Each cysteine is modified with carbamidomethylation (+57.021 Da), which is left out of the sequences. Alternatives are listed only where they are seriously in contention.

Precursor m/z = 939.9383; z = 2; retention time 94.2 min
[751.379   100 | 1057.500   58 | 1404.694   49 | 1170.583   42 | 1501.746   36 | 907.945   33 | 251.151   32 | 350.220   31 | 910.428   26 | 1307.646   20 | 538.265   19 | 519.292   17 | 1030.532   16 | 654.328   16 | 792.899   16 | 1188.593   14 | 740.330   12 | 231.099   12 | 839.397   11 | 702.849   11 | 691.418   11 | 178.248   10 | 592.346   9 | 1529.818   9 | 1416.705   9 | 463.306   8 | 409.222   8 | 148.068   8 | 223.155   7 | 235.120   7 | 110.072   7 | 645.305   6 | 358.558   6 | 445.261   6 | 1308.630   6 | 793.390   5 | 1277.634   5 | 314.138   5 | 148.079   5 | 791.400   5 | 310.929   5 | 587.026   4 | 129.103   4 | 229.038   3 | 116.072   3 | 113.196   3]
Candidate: TEM[+15.9949]PPHLFAVSDEAYR
Reliability: very strong
Molecular formula: C83H123N21O27S | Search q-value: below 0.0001
Ions assigned:
mz,ion
110.072,Imm-H
223.155,internal HL-CO
231.099,b2
235.120,internal PH
251.151,internal HL
314.138,b3-CH4SO
409.222,y3
445.261,internal PPHL
538.265,y4
645.305,b6-CH4SO
654.328,y11^2+
702.849,y12^2+
740.330,y6
751.379,y13^2+
839.397,y7
907.945,precursor-CH4SO^2+
910.428,y8
1057.500,y9
1170.583,y10
1307.646,y11
1404.694,y12
1501.746,y13

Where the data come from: The material is from Caenorhabditis elegans. Sample details: material: whole body; genotype: wild type; treatment: Escherichia coli OP50 (control); time: 12 h post L4 (young adult); medium: peptone-free medium plates. Enzyme: trypsin. Recorded with HCD fragmentation (instrument: Orbitrap Fusion Lumos).